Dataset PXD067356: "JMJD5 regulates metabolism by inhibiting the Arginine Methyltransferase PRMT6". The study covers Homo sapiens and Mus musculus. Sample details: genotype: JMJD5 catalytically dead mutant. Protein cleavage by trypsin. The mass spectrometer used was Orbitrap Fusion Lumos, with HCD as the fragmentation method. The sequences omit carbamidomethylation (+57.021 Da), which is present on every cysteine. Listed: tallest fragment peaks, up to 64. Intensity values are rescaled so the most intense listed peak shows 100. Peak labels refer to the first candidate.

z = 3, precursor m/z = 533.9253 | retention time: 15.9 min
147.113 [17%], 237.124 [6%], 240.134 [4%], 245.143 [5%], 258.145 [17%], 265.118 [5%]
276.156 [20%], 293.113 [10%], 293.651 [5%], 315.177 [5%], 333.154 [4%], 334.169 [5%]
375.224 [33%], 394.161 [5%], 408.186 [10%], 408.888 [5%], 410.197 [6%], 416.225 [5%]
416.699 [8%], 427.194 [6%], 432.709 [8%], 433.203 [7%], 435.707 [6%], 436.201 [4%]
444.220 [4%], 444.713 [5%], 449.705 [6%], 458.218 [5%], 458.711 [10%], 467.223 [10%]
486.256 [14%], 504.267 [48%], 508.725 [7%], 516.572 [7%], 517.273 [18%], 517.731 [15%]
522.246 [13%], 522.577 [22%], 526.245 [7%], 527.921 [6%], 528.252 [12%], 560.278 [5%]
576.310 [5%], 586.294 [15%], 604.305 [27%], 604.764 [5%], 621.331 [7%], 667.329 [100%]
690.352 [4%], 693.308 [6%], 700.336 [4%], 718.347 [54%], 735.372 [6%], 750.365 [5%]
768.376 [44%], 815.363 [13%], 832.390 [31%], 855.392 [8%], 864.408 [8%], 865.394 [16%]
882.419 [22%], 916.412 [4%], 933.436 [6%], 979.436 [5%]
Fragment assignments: y1 +K 147.113, y2 +E 276.156, y3 +V 375.224, y4 +E 504.267, y5 +Y 667.329, y5++ 334.169, y6 +T 768.376, y7 +N 882.419, b3 +GTR 315.177, b4 +T 416.225, b5 +T 517.273, b6 +S 604.305, b7 +N 718.347, b8 +N 832.390, b8++ 416.699, b9 +T 933.436, b9++ 467.223, y2-H2O 258.145, y4-H2O 486.256, y6-H2O 750.365, y7-H2O 864.408, y7-NH3 865.394, y7-H2O++ 432.709, y7-NH3++ 433.203, y8-NH3 979.436, b6-H2O 586.294, b6-H2O++ 293.651, b7-H2O 700.336, b8-NH3 815.363, b8-NH3++ 408.186, b9-NH3 916.412, b9-H2O++ 458.218, b9-NH3++ 458.711, b11-NH3++ 604.764, a6 576.310, a7 690.352, parent-H2O+++ 527.921, parent-NH3+++ 528.252, int. TY-CO 237.124, int. TY 265.118, int. YE 293.113, int. TYE 394.161
Likeliest peptide: GTRTTSNNTYEVEK (confident, 99%)
Modified residues: none
Molecular formula: C65H106N20O27
Calculated mass: 1598.7536 Da
Backbone bonds with an ion: 11 of 13
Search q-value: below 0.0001
Observed mass: 1598.754 Da